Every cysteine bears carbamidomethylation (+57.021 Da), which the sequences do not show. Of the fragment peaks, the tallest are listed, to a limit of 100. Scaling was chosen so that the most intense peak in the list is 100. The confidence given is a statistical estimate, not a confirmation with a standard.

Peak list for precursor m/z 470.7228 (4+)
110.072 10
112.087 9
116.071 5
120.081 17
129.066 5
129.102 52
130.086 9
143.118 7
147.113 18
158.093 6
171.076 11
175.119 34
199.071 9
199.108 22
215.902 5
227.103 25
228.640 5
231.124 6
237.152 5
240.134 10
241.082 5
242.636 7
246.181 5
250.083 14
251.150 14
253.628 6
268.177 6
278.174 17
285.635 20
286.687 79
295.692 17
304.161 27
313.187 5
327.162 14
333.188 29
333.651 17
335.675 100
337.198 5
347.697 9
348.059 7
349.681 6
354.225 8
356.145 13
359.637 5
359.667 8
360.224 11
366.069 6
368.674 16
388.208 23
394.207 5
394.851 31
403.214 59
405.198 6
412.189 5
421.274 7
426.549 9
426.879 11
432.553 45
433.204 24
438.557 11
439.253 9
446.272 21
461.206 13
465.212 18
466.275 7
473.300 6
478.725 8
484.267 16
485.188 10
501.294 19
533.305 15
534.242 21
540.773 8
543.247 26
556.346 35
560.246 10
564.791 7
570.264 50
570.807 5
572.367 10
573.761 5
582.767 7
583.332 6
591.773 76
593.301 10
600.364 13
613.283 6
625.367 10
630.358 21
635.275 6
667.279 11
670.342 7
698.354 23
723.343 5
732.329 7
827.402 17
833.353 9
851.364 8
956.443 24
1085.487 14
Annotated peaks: y1 +R = 175.119, y2 +E = 304.161, y3 +E = 433.204, y4 +H = 570.264, y4++ = 285.635, y6 +EK = 827.402, y7 +E = 956.443, y7++ = 478.725, y8 +E = 1085.487, y8++ = 543.247, y1-NH3 = 158.093, y6-H2O++ = 405.198, y8-H2O++ = 534.242, b2-NH3 = 268.177, b3-H3PO4 = 354.225, b4-H3PO4 = 501.294, b4-H3PO4++ = 251.150, b5-H3PO4 = 600.364, internal-PEE = 356.145, internal-PEEE = 485.188, internal-PEEEK = 613.283, Imm-H = 110.072, Imm-R-NH3 = 112.087, Imm-F = 120.081
Call: KRS[Phospho]FVPEEEKHEER
Chance of being right: 99%
Molecular formula: C77H123N24O29P | Bond coverage: 7 of 13 | Species: Homo sapiens | Measured neutral mass: 1878.862 Da | Order not fixed by the main ion series: K1-P6, E9-K10

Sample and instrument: The sample was obtained from Homo sapiens. Experimental condition: material: cultured cells (cell line). MS used: Q Exactive HF.